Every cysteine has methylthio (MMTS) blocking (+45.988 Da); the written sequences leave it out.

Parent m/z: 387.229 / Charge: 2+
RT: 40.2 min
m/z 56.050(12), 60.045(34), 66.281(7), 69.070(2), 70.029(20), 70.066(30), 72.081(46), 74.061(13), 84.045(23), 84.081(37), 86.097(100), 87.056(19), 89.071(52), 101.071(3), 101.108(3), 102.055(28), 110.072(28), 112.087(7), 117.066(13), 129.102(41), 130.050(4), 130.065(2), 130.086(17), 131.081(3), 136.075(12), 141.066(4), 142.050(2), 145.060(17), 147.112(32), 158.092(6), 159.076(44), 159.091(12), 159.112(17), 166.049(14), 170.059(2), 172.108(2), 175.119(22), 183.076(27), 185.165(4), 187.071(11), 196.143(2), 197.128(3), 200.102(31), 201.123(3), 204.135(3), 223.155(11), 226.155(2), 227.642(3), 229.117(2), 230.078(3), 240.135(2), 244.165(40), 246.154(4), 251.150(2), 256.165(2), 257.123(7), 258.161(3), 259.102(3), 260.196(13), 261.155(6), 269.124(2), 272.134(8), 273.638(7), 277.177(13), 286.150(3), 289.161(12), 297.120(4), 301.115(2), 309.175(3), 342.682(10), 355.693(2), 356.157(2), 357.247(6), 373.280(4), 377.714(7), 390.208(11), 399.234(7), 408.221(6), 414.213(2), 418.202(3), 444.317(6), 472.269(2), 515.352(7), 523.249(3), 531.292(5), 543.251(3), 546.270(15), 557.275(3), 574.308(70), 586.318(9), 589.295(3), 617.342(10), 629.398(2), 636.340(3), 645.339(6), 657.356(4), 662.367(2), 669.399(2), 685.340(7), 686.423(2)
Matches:
1. SGNAAILK [high, 99%]
Modified residues: none
Elemental formula: C33H60N10O11
Monoisotopic mass: 772.4443 Da
Matched intensity: 30%
Cleavages seen: 7 of 7
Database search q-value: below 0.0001
Protein: Gamma-glutamyl phosphate reductase (PRO2, P54885)
Residues: 139-146
Organism: Saccharomyces cerevisiae
Observed mass: 772.443 Da
Explained peaks:
147.112	y1
260.196	y2
373.280	y3
444.317	y4
515.352	y5
629.398	y6
686.423	y7
145.060	b2
259.102	b3
129.102	y1-H2O
130.086	y1-NH3
669.399	y7-NH3
60.045	a1
117.066	a2
256.165	int AAI
257.123	int NAA
84.081	K-NH3 immonium
86.097	L/I immonium
87.056	N immonium
101.108	K immonium

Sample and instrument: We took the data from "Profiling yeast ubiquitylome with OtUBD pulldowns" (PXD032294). Biological source: Saccharomyces cerevisiae. Experimental condition: material: whole cell lysate, affinity pulldown eluate; medium: YPD; time: mid-exponential phase. The protein sample was treated with trypsin for digestion. Acquisition instrument: Q Exactive.